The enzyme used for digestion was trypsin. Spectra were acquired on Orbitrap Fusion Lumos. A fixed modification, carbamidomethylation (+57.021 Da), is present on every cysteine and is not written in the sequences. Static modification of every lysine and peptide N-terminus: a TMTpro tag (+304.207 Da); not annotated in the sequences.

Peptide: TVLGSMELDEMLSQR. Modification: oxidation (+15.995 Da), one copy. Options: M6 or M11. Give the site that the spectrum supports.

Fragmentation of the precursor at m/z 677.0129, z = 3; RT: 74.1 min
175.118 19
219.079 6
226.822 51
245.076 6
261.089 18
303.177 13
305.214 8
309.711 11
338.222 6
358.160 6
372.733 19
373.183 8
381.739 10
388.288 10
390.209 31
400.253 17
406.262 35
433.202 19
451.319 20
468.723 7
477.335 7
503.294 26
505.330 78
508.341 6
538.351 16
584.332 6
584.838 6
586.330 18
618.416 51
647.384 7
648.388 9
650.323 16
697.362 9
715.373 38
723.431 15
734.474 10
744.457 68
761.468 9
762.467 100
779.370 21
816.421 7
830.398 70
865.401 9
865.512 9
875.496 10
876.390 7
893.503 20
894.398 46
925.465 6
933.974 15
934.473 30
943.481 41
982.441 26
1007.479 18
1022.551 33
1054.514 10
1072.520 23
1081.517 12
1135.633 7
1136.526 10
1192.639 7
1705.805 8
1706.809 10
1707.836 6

So it is M11: TVLGSMELDEM(ox)LSQR. The signal assigned to y6 at 779.370, y7 at 894.398 and b7 at 1022.551 is compatible with M11 and not with M6.

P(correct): 99%
Explained peaks: {"y1": 175.118, "y2": 303.177, "y3": 390.209, "y4": 503.294, "y5": 650.323, "y6": 779.370, "y7": 894.398, "y8": 1007.479, "y9": 1136.526, "b1": 406.262, "b2": 505.330, "b3": 618.416, "b5": 762.467, "b6": 893.503, "b7": 1022.551, "b8": 1135.633, "y3-NH3": 373.183, "y5-CH4SO": 586.330, "y6-CH4SO": 715.373, "y7-CH4SO": 830.398, "y7-H2O": 876.390, "y8-CH4SO": 943.481, "y9-CH4SO": 1072.520, "b5-H2O": 744.457, "b6-H2O": 875.496, "a2": 477.335, "a5": 734.474, "a6": 865.512, "int(SM)": 219.079, "int(DE)": 245.076, "int(ME)": 261.089, "int(ELD)": 358.160, "whole tag": 305.214}